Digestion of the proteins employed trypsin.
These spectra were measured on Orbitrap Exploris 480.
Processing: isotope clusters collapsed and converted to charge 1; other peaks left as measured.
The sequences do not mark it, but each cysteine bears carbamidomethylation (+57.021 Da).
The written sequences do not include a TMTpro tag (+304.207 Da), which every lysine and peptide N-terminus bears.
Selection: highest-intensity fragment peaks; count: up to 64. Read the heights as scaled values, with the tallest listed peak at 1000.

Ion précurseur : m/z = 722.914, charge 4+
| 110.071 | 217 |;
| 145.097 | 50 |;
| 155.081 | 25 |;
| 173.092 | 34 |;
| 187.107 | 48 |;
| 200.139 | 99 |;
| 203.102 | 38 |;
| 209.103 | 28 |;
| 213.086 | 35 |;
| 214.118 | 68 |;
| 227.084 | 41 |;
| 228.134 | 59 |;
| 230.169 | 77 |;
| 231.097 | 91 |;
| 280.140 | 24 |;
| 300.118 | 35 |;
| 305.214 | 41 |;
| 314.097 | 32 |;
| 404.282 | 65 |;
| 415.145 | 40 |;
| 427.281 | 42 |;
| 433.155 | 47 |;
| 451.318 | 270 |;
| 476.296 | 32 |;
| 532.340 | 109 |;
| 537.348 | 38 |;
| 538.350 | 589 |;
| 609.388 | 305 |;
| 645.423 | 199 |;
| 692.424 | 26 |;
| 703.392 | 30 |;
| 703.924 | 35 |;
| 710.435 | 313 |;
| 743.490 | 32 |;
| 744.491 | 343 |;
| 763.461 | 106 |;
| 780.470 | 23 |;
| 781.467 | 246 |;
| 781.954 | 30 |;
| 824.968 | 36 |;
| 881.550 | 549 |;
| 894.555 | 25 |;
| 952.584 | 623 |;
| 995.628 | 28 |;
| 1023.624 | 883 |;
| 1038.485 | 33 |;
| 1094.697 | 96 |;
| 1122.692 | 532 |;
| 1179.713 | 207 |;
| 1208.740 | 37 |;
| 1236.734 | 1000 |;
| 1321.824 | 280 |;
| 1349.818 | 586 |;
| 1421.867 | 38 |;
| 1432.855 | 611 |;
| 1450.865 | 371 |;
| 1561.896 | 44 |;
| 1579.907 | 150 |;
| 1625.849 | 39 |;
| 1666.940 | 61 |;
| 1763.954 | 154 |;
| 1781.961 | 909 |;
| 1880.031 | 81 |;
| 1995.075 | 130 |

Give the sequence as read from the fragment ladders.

The precursor ion at m/z 722.914 carries charge 4+, so its neutral mass is 2887.627 Da.

y series (read from the C-terminus; start 19.018, water plus a proton):
y1 451.318: +432.300 = K(+304.21)
y2 538.350: +87.032 = S
y3 609.388: +71.038 = A
y4 710.435: +101.047 = T
y5 781.467: +71.032 = A
y6 894.555: +113.088 = L/I
From the last y ion to the whole peptide (MH+): 1994.08 = residues left unassigned

For the b series, read from the N-terminus and start from a proton (1.007):
b1 404.282: +403.275 = V with the terminal +304.21
b2 532.340: +128.058 = Q
b3 645.423: +113.083 = L/I
b4 744.491: +99.068 = V
b5 881.550: +137.059 = H
b6 952.584: +71.034 = A
b7 1023.624: +71.040 = A
b8 1122.692: +99.068 = V
b9 1179.713: +57.021 = G
b10 1236.734: +57.021 = G
b11 1349.818: +113.084 = L/I
b12 1450.865: +101.047 = T
b13 1579.907: +129.042 = E
b14 1666.940: +87.033 = S
b15 1781.961: +115.021 = D
b17 1995.075: +213.114 = perhaps G + R, or N + V (order unknown)

Partial sequence: VQLVHAAVGGLTESD[gap 213.114]LATASK. Read L as L or I.

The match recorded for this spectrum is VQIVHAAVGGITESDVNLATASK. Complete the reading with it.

- VN: calculated 213.111, observed 213.114
Its calculated mass is 2887.626 Da, and the precursor gives 2887.627.

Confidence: high
Fragment ions:
H immonium	110.071
AT-CO internal	145.097
AT-H2O internal	155.081
AT internal	173.092
NL-CO internal	200.139
TE-CO internal	203.102
HA internal	209.103
TE-H2O internal	213.086
VN internal	214.118
NL internal	228.134
TE internal	231.097
HAA internal	280.140
tag ion	305.214
b1	404.282
TESD internal	433.155
y1	451.318
b2	532.340
y2	538.350
y3	609.388
b3	645.423
y4-H2O	692.424
y4	710.435
b4	744.491
y5-H2O	763.461
y5	781.467
b14-H2O 2+	824.968
b5	881.550
y6	894.555
b6	952.584
a7	995.628
b7	1023.624
a8	1094.697
b8	1122.692
b9	1179.713
a10	1208.740
b10	1236.734
a11	1321.824
b11	1349.818
b12-H2O	1432.855
b12	1450.865
b13-H2O	1561.896
b13	1579.907
b14	1666.940
b15-H2O	1763.954
b15	1781.961
b17	1995.075